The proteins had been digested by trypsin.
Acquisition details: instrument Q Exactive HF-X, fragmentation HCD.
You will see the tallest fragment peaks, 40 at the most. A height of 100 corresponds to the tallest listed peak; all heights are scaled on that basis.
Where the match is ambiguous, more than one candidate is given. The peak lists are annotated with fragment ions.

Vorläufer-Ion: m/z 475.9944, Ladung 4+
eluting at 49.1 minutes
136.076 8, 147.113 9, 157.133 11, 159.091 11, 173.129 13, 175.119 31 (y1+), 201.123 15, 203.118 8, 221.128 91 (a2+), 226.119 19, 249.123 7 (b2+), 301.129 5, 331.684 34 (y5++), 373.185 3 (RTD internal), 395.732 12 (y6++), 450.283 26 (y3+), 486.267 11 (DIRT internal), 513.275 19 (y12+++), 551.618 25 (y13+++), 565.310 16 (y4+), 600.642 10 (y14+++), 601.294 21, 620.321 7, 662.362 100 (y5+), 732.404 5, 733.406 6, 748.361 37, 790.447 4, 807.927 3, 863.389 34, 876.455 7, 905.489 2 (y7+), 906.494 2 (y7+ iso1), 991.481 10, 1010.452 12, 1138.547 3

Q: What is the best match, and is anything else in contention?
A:
- TFDIRTDFDKPDFKR (99%)

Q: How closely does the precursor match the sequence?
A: By calculation the m/z is 475.9943, which means an error of +0.3 ppm.

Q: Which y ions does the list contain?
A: y1, y3, y4, y5, y6, y7, y12, y13 and y14.

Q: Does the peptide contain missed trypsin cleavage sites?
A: 2 skipped, after R5 and K14.

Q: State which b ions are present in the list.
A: b2.